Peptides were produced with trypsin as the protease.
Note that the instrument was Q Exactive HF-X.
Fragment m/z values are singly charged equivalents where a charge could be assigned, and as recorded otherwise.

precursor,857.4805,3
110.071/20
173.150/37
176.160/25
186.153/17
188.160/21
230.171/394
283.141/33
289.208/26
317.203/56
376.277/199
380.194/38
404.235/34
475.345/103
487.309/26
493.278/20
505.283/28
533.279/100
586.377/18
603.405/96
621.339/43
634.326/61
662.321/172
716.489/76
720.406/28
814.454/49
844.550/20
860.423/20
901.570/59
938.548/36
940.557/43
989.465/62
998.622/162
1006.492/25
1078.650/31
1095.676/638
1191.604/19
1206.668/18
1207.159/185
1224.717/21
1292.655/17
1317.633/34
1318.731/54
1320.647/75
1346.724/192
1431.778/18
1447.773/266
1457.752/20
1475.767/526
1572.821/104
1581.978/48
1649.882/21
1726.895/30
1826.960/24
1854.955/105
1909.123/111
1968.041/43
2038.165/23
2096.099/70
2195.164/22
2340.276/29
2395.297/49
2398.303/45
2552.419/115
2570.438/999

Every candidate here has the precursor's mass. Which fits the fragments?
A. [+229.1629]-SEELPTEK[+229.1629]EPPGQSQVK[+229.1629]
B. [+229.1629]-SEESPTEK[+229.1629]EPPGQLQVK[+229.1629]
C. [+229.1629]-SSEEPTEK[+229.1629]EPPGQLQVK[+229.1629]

Selected: C, [+229.1629]-SSEEPTEK[+229.1629]EPPGQLQVK[+229.1629].

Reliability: 99%
Identified fragments:
m/z 376.277: y1+ +K[+229.1629]
m/z 475.345: y2+ +V
m/z 603.405: y3+ +Q
m/z 716.489: y4+ +L
m/z 844.550: y5+ +Q
m/z 901.570: y6+ +G
m/z 998.622: y7+ +P
m/z 1095.676: y8+ +P
m/z 1224.717: y9+ +E
m/z 1581.978: y10+ +K[+229.1629]
m/z 1909.123: y13+ +PTE
m/z 2038.165: y14+ +E
m/z 317.203: b1+ +[+229.1629]-S
m/z 404.235: b2+ +S
m/z 533.279: b3+ +E
m/z 662.321: b4+ +E
m/z 860.423: b6+ +PT
m/z 989.465: b7+ +E
m/z 1346.724: b8+ +K[+229.1629]
m/z 1475.767: b9+ +E
m/z 1572.821: b10+ +P
m/z 1726.895: b12+ +PG
m/z 1854.955: b13+ +Q
m/z 1968.041: b14+ +L
m/z 2096.099: b15+ +Q
m/z 2195.164: b16+ +V
m/z 586.377: y3-NH3+
m/z 1078.650: y8-NH3+
m/z 1457.752: b9-H2O+
m/z 289.208: a1+
m/z 505.283: a3+
m/z 634.326: a4+
m/z 1318.731: a8+
m/z 1447.773: a9+
m/z 1826.960: a13+
m/z 2570.438: p+
m/z 283.141: int(PGQ)
m/z 380.194: int(PPGQ)
m/z 487.309: int(EK[+229.1629])
m/z 493.278: int(PPGQL)
m/z 621.339: int(PPGQLQ)
m/z 814.454: int(PTEK[+229.1629]E)
m/z 230.171: whole tag